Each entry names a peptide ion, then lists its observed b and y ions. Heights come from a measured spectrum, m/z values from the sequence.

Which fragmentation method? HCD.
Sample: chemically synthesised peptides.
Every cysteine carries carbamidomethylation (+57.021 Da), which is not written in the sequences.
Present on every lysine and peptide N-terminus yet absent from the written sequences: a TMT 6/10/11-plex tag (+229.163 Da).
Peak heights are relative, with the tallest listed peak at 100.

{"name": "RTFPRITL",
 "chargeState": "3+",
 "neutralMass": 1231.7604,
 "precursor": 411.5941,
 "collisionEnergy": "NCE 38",
 "data": {"132.102": [57, "y1"], "193.639": [41, "b1++"], "233.150": [35, "y2"], "244.163": [19, "b2++"], "317.697": [51, "b3++"], "366.224": [16, "b4++"], "386.271": [5, "b1"], "444.274": [19, "b5++"], "487.319": [16, "b2"], "502.335": [5, "y4"], "599.388": [100, "y5"], "634.387": [8, "b3"], "746.456": [22, "y6"], "847.504": [16, "y7"]}}

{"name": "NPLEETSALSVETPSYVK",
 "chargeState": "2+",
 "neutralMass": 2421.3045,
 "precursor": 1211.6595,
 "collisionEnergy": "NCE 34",
 "data": {"344.213": [56, "b1"], "376.276": [70, "y1"], "441.266": [7, "b2"], "475.344": [23, "y2"], "554.350": [14, "b3"], "638.407": [19, "y3"], "683.393": [23, "b4"], "812.435": [29, "b5"], "822.492": [100, "y5"], "913.483": [11, "b6"], "923.540": [34, "y6"], "1000.515": [15, "b7"], "1052.583": [37, "y7"], "1071.552": [20, "b8"], "1151.651": [16, "y8"], "1184.636": [29, "b9"], "1238.683": [51, "y9"], "1271.668": [7, "b10"], "1351.767": [27, "y10"], "1422.804": [12, "y11"], "1499.779": [11, "b12"], "1509.836": [7, "y12"], "1600.827": [12, "b13"]}}

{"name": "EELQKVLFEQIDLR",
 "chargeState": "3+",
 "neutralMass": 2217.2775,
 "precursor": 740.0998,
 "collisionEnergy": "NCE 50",
 "data": {"175.119": [64, "y1"], "288.203": [100, "y2"], "359.213": [23, "b1"], "403.230": [3, "y3"], "488.255": [36, "b2"], "543.832": [18, "b5++"], "593.366": [9, "b6++"], "601.339": [16, "b3"], "644.373": [3, "y5"], "649.908": [4, "b7++"], "729.398": [17, "b4"], "773.415": [2, "y6"], "920.484": [2, "y7"], "930.543": [4, "y13++"], "1033.568": [2, "y8"], "1132.636": [1, "y9"]}}

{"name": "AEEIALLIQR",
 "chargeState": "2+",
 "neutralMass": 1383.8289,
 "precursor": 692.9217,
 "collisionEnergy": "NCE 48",
 "data": {"175.119": [74, "y1"], "301.207": [30, "b1"], "303.178": [15, "y2"], "416.262": [11, "y3"], "430.250": [35, "b2"], "529.346": [8, "y4"], "559.292": [92, "b3"], "642.430": [5, "y5"], "672.377": [69, "b4"], "713.467": [6, "y6"], "743.414": [100, "b5"], "826.551": [8, "y7"], "856.498": [28, "b6"], "955.594": [5, "y8"], "969.582": [3, "b7"], "1084.636": [3, "y9"]}}

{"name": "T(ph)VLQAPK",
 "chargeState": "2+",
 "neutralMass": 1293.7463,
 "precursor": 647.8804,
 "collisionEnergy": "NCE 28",
 "data": {"376.276": [11, "y1"], "411.184": [57, "b1"], "473.328": [100, "y2"], "510.253": [12, "b2"], "544.366": [64, "y3"], "623.337": [37, "b3"], "672.424": [42, "y4"], "751.395": [33, "b4"], "785.508": [43, "y5"], "822.432": [30, "b5"], "884.577": [53, "y6"]}}

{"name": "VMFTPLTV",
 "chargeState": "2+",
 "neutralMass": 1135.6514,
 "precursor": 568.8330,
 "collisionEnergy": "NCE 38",
 "data": {"118.086": [6, "y1"], "219.134": [39, "y2"], "329.239": [16, "b1"], "429.271": [3, "y4"], "460.279": [32, "b2"], "607.348": [50, "b3"], "708.395": [100, "b4"], "805.448": [3, "b5"], "918.532": [13, "b6"]}}

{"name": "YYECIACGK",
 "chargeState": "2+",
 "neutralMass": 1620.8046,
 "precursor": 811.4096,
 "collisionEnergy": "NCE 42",
 "data": {"376.276": [26, "y1"], "393.234": [100, "b1"], "433.297": [38, "y2"], "556.297": [39, "b2"], "593.328": [42, "y3"], "664.365": [39, "y4"], "685.339": [49, "b3"], "777.449": [10, "y5"], "845.370": [50, "b4"], "937.480": [8, "y6"], "958.454": [12, "b5"], "1029.491": [9, "b6"], "1066.522": [4, "y7"], "1189.522": [1, "b7"], "1229.586": [4, "y8"]}}

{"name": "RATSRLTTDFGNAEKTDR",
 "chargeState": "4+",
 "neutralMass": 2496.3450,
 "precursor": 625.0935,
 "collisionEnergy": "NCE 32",
 "data": {"175.119": [50, "y1"], "374.729": [14, "y4++"], "386.271": [3, "b1"], "401.248": [14, "b5++"], "474.769": [3, "y6++"], "517.281": [3, "b12+++"], "531.791": [2, "y7++"], "540.960": [3, "b13+++"], "558.838": [2, "b8++"], "560.301": [2, "y8++"], "616.351": [90, "b9++"], "633.836": [71, "y9++"], "647.339": [2, "y15+++"], "691.349": [3, "y10++"], "703.060": [5, "b15+++"], "704.701": [9, "y17+++"], "718.396": [3, "b11++"], "736.743": [2, "b16+++"], "741.873": [3, "y11++"], "775.085": [66, "b17+++"], "775.418": [100, "b12++"], "792.397": [3, "y12++"], "810.936": [3, "b13++"], "848.939": [7, "y13++"], "875.458": [3, "b14++"]}}

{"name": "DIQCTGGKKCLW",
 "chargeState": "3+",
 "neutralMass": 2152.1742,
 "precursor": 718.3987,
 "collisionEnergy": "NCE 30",
 "data": {"205.097": [7, "y1"], "345.197": [100, "b1"], "458.281": [41, "b2"], "478.212": [5, "y3"], "586.340": [34, "b3"], "596.867": [7, "y5++"], "625.378": [16, "y6++"], "653.889": [39, "y7++"], "659.863": [27, "b8++"], "704.413": [52, "y8++"], "784.428": [39, "y9++"], "835.470": [14, "y4"], "847.418": [14, "b5"], "848.457": [45, "y10++"], "904.440": [5, "b6"], "904.999": [52, "y11++"]}}